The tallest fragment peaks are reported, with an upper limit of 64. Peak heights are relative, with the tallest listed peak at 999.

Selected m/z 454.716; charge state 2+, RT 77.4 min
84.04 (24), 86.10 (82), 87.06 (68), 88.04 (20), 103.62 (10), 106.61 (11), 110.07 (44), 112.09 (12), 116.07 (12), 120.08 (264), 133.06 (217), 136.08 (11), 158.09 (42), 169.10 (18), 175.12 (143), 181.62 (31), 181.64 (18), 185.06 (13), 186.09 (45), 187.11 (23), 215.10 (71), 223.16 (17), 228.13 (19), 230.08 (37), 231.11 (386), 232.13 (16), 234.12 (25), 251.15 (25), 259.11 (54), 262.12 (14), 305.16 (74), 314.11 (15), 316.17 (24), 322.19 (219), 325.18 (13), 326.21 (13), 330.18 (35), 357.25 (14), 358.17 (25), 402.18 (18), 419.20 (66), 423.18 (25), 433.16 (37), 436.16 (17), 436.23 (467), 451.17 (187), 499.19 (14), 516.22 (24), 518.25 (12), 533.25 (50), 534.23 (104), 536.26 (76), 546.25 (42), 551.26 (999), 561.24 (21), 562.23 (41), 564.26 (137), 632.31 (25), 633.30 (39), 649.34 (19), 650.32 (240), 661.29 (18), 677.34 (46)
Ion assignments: 175.12 [y(1) +R], 322.19 [y(2) +F], 436.23 [y(3) +N], 551.26 [y(4) +D], 650.32 [y(5) +V], 259.11 [b(2) +[Gln->pyro-Glu]-QF], 358.17 [b(3) +V], 158.09 [y(1)-NH3], 305.16 [y(2)-NH3], 419.20 [y(3)-NH3], 533.25 [y(4)-H2O], 534.23 [y(4)-NH3], 632.31 [y(5)-H2O], 633.30 [y(5)-NH3], 84.04 [a(1)], 231.11 [a(2)], 330.18 [a(3)], 187.11 [int(VD-CO)], 215.10 [int(VD)], 230.08 [int(DN)], 234.12 [int(NF-CO)], 262.12 [int(NF)], 87.06 [N immonium], 88.04 [D immonium], 112.09 [R-NH3 immonium], 120.08 [F immonium]
Putative peptide: [Gln->pyro-Glu]-QFVDNFR (0.99)
Modifications: cyclisation to pyroglutamate on the N-terminus; Chemical formula: C42H57N11O12; Precursor neutral mass: 907.417 Da; Residues the ladder does not order: Q1-F2

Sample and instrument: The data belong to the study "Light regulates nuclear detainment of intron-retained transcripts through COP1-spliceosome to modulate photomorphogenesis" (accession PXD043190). Species of origin: Arabidopsis thaliana. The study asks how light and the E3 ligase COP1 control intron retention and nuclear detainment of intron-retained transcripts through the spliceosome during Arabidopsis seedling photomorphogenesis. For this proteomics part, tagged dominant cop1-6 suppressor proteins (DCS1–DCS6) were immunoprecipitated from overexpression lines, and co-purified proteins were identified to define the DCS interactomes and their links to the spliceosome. Recorded for this sample: genotype: DCS2 overexpression (YFP tag); treatment: immunoprecipitation bait DCS2 (YFP tag). Protein digestion was performed with trypsin. Tandem mass spectra were obtained on Orbitrap Fusion by means of HCD fragmentation.